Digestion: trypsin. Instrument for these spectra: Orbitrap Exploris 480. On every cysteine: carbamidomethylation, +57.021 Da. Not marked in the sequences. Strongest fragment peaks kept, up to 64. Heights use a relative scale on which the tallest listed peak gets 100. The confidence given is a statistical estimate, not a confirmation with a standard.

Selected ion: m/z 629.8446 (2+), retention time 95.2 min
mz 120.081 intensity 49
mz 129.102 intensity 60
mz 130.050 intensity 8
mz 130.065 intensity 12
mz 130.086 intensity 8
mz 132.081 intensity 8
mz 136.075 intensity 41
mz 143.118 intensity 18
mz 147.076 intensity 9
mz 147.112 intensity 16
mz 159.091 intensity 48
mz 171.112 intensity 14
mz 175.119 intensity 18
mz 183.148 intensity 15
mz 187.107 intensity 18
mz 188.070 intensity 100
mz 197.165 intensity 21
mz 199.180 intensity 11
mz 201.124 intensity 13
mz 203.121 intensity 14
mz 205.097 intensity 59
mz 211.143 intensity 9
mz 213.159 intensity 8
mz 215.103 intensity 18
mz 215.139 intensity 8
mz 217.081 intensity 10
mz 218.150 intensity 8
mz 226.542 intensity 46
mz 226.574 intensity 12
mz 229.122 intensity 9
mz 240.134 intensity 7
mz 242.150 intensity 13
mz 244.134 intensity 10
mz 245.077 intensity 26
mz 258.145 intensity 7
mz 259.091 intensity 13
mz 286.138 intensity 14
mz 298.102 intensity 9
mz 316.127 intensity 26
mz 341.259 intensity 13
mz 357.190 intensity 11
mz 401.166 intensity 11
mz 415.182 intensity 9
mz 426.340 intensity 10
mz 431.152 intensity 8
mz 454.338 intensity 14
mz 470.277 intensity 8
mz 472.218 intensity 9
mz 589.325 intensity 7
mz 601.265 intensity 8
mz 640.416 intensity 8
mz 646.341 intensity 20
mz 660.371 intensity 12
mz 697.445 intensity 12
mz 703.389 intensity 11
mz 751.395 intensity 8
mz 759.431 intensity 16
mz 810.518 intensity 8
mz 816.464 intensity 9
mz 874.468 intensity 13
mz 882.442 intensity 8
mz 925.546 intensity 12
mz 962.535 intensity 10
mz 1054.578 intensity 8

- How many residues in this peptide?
  The peptide is 10 residues long.

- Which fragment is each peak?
  205.097 (y1 +W), 341.259 (b3 +KVI), 454.338 (b4 +I), 640.416 (b5 +W), 697.445 (b6 +G), 810.518 (b7 +I), 925.546 (b8 +D), 1054.578 (b9 +E), 316.127 (y2-H2O), 431.152 (y3-H2O), 601.265 (y5-H2O), 211.143 (b2-NH3), 426.340 (a4), 286.138 (internal GID), 357.190 (internal IWG), 415.182 (internal GIDE), 470.277 (internal IIWG), 472.218 (internal WGID), 159.091 (W immonium)

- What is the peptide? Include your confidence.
  KVIIWGIDEW
ID confidence: almost certain

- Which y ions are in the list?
  y1.

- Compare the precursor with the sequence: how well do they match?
  m/z (calc) = 629.8452; error = -0.9 ppm.

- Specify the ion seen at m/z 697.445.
  For m/z 697.445, the assignment is b6: the first 6 residues (KVIIWG), charge 1+.